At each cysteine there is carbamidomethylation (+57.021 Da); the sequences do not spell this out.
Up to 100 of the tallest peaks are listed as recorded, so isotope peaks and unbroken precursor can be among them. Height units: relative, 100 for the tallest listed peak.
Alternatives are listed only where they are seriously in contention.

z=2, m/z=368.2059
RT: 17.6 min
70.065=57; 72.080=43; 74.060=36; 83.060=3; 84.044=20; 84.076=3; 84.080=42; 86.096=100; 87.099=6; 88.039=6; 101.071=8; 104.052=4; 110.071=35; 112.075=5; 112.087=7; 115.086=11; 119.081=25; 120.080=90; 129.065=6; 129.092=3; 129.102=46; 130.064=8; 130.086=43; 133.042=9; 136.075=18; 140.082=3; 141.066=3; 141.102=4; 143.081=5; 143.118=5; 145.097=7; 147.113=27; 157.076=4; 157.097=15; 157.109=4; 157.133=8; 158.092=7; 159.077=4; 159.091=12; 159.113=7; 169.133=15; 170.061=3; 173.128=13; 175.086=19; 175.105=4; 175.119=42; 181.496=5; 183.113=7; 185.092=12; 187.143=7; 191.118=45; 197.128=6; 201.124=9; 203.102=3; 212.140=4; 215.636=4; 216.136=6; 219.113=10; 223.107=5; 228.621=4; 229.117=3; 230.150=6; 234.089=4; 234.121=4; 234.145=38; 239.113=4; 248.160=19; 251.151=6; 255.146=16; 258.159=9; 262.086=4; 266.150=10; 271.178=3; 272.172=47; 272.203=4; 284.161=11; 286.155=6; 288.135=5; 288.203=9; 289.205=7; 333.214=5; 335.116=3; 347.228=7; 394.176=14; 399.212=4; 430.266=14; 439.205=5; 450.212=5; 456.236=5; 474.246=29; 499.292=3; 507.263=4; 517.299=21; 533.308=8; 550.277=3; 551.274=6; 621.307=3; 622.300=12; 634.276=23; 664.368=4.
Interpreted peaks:
| m/z | ion |
|---|---|
| 147.113 | y1 +K |
| 234.145 | y2 +S |
| 333.214 | y3 +V |
| 430.266 | y4 +P |
| 215.636 | y4(2+) |
| 517.299 | y5 +S |
| 664.368 | y6 +F |
| 219.113 | b2 +AF |
| 129.102 | y1-H2O |
| 130.086 | y1-NH3 |
| 216.136 | y2-H2O |
| 499.292 | y5-H2O |
| 288.135 | b3-H2O |
| 191.118 | a2 |
| 266.150 | int. SPV-H2O |
| 284.161 | int. SPV |
| 70.065 | imm P |
| 72.080 | imm V |
| 84.080 | imm K-NH3 |
| 120.080 | imm F |
What it could be: {"AFSPVSK": "firm"}
PTMs: none | Theoretical neutral mass: 734.3963 Da | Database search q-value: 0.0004 | Protein match: Gpi16 subunit, GPI transamidase component protein (TGME49_308000, S8EMW6) | Organism: Toxoplasma gondii | Precursor neutral mass: 734.397 Da

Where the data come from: Derived from Toxoplasma gondii ME49. Experimental condition: strain: ME49; extract: in-gel tryptic digest. Proteolysis: trypsin. Acquisition was done on Orbitrap Eclipse.